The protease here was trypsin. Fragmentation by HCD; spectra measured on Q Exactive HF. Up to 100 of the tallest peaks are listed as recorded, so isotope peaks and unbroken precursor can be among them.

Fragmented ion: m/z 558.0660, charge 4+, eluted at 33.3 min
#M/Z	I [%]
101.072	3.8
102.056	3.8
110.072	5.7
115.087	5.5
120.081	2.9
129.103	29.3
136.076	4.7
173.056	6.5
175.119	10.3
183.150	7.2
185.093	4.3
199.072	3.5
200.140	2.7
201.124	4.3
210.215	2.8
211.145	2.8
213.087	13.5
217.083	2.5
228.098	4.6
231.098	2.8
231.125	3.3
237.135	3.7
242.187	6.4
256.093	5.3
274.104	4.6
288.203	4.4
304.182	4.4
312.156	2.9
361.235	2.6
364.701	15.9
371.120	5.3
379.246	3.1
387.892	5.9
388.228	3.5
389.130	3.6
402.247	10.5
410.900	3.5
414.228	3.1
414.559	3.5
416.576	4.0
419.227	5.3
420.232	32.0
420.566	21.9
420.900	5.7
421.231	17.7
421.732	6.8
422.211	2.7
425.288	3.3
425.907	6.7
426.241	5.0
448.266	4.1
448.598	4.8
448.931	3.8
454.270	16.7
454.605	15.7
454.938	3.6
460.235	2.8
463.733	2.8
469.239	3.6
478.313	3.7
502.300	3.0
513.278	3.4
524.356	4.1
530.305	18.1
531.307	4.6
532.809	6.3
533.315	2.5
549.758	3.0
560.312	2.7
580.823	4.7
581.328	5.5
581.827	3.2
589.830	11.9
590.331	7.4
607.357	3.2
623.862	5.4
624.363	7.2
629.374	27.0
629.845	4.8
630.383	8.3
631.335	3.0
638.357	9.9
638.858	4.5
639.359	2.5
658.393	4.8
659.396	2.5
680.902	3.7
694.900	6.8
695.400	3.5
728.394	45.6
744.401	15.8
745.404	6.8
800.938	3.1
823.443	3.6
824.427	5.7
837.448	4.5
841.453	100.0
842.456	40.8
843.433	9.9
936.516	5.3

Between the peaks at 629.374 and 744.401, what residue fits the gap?
Taking the difference yields 115.027, in agreement with aspartate (D), residue mass 115.027.

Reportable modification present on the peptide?
No modification to report.

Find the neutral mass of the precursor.
A neutral mass of 2228.235 Da follows from (m/z − 1.00728) × 4.

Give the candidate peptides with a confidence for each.
- LKHVETEVKNPLPDVQNIR, almost certain

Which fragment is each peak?
101.072	Q immonium
102.056	E immonium
110.072	H immonium
175.119	y1
183.150	PL-CO internal
185.093	PD-CO internal
211.145	PL internal
213.087	PD internal
231.098	ET internal
237.135	HV internal
242.187	b2
288.203	y2
304.182	b5^2+
312.156	PDV internal
361.235	b3-H2O
379.246	b3
402.247	y3
419.227	b7^2+
425.907	b11^3+
426.241	b11^3+ M+1
478.313	b4
513.278	y4-NH3
530.305	y4
531.307	y4 M+1
532.809	b9^2+
533.315	b9^2+ M+1
580.823	b10-H2O^2+
581.328	b10-H2O^2+ M+1
581.827	b10-H2O^2+ M+2
589.830	b10^2+
590.331	b10^2+ M+1
607.357	b5
629.374	y5
629.845	b11-NH3^2+
630.383	y5 M+1
638.357	b11^2+
638.858	b11^2+ M+1
639.359	b11^2+ M+2
694.900	b12^2+
695.400	b12^2+ M+1
744.401	y6
745.404	y6 M+1
800.938	b14^2+
823.443	y7-H2O
824.427	y7-NH3
837.448	b7
841.453	y7
842.456	y7 M+1
936.516	b8

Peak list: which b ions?
b2, b3, b4, b5, b7, b8, b9, b10, b11, b12 and b14.

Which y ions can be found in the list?
y1, y2, y3, y4, y5, y6 and y7.

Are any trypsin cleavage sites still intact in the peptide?
The sequence shows 2: after K2 and K9.

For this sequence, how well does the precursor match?
The error is +3.2 ppm relative to the theoretical m/z of 558.0642.